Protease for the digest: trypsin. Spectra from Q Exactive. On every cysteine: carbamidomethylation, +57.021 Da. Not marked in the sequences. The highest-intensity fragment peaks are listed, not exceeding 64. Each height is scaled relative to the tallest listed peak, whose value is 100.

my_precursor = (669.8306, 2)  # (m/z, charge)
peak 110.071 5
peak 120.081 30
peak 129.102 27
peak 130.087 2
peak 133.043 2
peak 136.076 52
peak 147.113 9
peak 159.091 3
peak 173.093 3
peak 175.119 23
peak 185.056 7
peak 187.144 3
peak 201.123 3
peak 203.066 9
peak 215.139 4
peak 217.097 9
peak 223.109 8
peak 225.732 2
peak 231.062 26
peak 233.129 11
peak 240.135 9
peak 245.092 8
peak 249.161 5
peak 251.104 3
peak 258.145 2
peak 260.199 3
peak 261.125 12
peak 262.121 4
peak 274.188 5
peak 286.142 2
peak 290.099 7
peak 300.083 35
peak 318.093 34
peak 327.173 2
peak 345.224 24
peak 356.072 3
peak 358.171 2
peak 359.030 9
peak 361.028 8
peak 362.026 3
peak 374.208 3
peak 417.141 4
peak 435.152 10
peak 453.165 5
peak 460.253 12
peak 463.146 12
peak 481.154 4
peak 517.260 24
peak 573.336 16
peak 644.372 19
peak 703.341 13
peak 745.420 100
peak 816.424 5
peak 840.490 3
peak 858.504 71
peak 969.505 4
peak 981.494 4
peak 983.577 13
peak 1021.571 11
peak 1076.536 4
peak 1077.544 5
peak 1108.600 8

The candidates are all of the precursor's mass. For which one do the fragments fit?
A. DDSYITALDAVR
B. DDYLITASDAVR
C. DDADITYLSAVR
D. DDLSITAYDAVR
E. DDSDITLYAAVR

DDSYITALDAVR, listed as A.

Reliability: confident
Matched peaks:
136.076,Y immonium
173.093,internal-TA
175.119,y1
187.144,internal-IT-CO
203.066,a2
215.139,internal-IT
223.109,internal-SY-CO
231.062,b2
251.104,internal-SY
274.188,y2
286.142,internal-DAV
290.099,a3
300.083,b3-H2O
318.093,b3
345.224,y3
453.165,a4
460.253,y4
463.146,b4-H2O
481.154,b4
573.336,y5
644.372,y6
745.420,y7
840.490,y8-H2O
858.504,y8
1021.571,y9
1108.600,y10